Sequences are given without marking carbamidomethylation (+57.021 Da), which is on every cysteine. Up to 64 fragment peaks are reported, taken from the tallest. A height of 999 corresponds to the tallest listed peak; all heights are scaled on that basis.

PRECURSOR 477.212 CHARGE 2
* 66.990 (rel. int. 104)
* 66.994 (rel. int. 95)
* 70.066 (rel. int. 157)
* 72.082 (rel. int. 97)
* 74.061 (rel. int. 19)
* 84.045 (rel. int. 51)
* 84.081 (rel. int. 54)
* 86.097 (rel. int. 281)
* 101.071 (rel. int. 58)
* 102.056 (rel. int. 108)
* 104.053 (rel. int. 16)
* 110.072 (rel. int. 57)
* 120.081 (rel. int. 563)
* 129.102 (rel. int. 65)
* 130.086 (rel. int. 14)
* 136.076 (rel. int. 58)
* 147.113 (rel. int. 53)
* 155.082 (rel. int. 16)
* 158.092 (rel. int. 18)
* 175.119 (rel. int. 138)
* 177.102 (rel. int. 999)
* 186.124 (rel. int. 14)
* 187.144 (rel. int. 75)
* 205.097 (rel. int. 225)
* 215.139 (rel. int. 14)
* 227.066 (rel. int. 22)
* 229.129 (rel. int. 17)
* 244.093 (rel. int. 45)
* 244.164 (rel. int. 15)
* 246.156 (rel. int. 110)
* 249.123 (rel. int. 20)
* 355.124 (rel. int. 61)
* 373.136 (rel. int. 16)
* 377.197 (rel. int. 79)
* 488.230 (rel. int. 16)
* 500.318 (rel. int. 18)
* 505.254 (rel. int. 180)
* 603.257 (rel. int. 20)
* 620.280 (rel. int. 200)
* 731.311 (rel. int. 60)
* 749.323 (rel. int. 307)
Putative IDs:
#1 GFEDQMAR (0.99)
Chemical formula: C39H60N12O14S; Explained intensity: 72%; Backbone bonds with an ion: 6 of 7; Measured neutral mass: 952.409 Da; Termini: one end was not made by the enzyme
What each peak is: 84.045 -> immonium E-H2O; 101.071 -> immonium Q; 102.056 -> immonium E; 104.053 -> immonium M; 120.081 -> immonium F; 158.092 -> y1-NH3; 175.119 -> y1; 177.102 -> a2; 205.097 -> b2; 229.129 -> y2-NH3; 244.093 -> int DQ; 246.156 -> y2; 355.124 -> int EDQ-H2O; 373.136 -> int EDQ; 377.197 -> y3; 488.230 -> y4-NH3; 505.254 -> y4; 603.257 -> y5-NH3; 620.280 -> y5; 731.311 -> y6-H2O; 749.323 -> y6

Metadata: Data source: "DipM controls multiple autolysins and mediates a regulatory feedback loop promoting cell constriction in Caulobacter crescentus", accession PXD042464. Sampled organism(s): Caulobacter vibrioides. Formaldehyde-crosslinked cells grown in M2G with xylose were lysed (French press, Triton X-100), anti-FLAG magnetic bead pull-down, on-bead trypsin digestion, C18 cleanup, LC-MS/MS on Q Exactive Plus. Recorded for this sample: strain: NA1000 derivative; material: cells; extract: anti-FLAG co-immunoprecipitation after formaldehyde crosslinking. The proteins had been digested by trypsin. Instrument: Q Exactive Plus, HCD.